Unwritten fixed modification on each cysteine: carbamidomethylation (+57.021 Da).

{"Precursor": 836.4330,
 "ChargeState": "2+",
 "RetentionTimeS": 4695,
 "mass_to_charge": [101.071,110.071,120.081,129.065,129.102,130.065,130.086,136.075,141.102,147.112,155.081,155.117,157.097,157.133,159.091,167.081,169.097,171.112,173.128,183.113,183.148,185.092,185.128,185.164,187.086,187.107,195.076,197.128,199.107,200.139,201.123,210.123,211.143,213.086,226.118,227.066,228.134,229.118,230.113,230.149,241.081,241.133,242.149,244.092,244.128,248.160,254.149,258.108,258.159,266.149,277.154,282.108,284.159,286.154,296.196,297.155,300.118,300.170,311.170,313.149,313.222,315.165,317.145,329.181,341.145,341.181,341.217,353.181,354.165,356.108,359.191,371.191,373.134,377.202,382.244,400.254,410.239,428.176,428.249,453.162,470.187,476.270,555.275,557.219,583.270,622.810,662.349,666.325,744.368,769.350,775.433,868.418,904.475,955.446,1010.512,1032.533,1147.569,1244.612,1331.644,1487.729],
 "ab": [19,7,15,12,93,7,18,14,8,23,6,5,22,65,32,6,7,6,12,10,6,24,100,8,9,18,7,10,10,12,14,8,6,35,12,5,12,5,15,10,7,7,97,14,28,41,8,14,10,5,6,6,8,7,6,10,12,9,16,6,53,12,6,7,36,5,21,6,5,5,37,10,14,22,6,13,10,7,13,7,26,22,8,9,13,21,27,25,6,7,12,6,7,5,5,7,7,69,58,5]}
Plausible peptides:
1) LAGVSPDQELWVETK - high
Modifications: none; Molecular formula: C75H118N18O25; Monoisotopic mass: 1670.8516 Da; Precursor error: -0.1 ppm; Backbone bonds with an ion: 13 of 14; Protein: Bm7628 (Bm7628, A0A0I9R350); Neutral mass: 1670.851 Da
Peak assignments:
immonium Q 101.071
internal AG 129.065
y1-18 129.102
y1-17 130.086
y1 147.112
internal GV 157.097
a2 157.133
immonium W 159.091
internal SP-18 167.081
internal VS-18 169.097
internal SP 185.092
b2 185.128
internal VS 187.107
internal VE-28 201.123
internal PD 213.086
internal GVS-18 226.118
internal AGV 228.134
internal VE 229.118
internal QE-28 230.113
y2-18 230.149
b3 242.149
internal DQ 244.092
internal GVS 244.128
y2 248.160
internal QE 258.108
internal WV-28 258.159
internal VSP-18 266.149
internal SPD-18 282.108
internal VSP 284.159
internal WV 286.154
internal SPD 300.118
internal LW 300.170
a4 313.222
internal AGVS 315.165
internal PDQ 341.145
internal GVSP 341.181
b4 341.217
internal QEL-18 353.181
y3-18 359.191
internal QEL 371.191
internal DQE 373.134
y3 377.202
a5 400.254
b5-18 410.239
internal SPDQ 428.176
b5 428.249
internal PDQE 470.187
y4 476.270
internal PDQEL 583.270
y10^2 622.810
y5 662.349
y11^2 666.325
y13^2 744.368
internal PDQELW 769.350
y6 775.433
y7 904.475
b10 1010.512
y8 1032.533
y9 1147.569
y10 1244.612
y11 1331.644
y13 1487.729

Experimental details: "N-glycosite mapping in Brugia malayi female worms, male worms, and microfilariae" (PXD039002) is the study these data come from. The biological source of the sample is Brugia malayi. Conditions of this sample: material: microfilariae; time: microfilariae; treatment: PNGase F deglycosylation in 18O water; extract: total tryptic peptides (no enrichment). The peptides result from digestion with trypsin. How were the spectra acquired? On Q Exactive, using HCD.